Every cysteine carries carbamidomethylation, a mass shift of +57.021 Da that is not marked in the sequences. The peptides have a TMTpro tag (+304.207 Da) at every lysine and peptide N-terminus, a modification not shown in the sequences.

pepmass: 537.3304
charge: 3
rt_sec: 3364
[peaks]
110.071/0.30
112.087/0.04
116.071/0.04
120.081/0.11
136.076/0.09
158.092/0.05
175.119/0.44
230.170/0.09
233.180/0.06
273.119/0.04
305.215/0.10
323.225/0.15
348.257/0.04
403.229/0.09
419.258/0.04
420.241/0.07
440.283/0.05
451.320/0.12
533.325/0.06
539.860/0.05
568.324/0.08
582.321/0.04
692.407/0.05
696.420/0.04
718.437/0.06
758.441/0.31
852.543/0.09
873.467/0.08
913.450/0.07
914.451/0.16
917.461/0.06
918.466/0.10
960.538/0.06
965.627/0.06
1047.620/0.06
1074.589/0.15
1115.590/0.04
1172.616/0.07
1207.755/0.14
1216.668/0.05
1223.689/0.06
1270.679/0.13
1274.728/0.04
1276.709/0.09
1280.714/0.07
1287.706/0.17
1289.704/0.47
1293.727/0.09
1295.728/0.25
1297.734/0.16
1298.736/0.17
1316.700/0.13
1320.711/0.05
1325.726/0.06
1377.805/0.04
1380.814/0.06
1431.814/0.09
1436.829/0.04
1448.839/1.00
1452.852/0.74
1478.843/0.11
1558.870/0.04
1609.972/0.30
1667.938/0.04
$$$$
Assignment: KDLLEIDR
Match confidence: almost certain, 99%
Modifications: only the fixed ones | Mass error: -0.1 ppm | Share of listed intensity explained: 22% | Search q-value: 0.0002
Matched peaks: 112.087 [imm R-17], 158.092 [y1-17], 175.119 [y1], 273.119 [y2-17], 305.215 [whole tag], 403.229 [y3], 539.860 [b4^2], 718.437 [b7^2], 758.441 [y6], 852.543 [b2], 873.467 [y7], 965.627 [b3], 1207.755 [b5], 1609.972 [prec]

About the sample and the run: Sample: Rattus norvegicus. Conditions of this sample: material: hippocampus; time: aged (70 weeks old at start); tmt mix: ethanol gavage and water gavage rats; fraction: 4. Proteins were cut into peptides with trypsin. The measurements were made on Q Exactive HF.